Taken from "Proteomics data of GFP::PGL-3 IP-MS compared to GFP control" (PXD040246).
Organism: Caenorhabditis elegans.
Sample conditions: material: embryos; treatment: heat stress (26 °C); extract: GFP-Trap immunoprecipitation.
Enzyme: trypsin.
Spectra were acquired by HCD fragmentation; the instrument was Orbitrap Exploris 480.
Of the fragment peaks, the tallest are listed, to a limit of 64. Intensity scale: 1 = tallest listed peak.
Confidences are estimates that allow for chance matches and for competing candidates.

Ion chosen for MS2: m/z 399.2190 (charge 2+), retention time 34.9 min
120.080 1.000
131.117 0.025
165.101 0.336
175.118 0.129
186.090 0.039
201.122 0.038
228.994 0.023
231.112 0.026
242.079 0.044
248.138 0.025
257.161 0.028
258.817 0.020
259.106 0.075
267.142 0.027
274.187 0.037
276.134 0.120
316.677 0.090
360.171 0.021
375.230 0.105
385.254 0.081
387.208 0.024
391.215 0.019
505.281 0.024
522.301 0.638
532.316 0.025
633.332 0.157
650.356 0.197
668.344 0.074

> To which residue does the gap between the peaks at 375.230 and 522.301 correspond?
Measured gap 147.071 versus residue mass 147.068: a match to phenylalanine (F).

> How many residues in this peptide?
A total of 7 residues.

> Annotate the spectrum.
Imm-F = 120.080, y1 = 175.118, int. SI = 201.122, a3 = 248.138, b3 = 276.134, y6-H2O^2+ = 316.677, y3 = 375.230, y4-NH3 = 505.281, y4 = 522.301, y6-NH3 = 633.332, y6 = 650.356

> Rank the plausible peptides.
  FAGFSIR (85%)

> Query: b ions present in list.
b3.

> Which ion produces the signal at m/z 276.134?
Peak at m/z 276.134, assigned b3: the first 3 residues (FAG), charge 1+.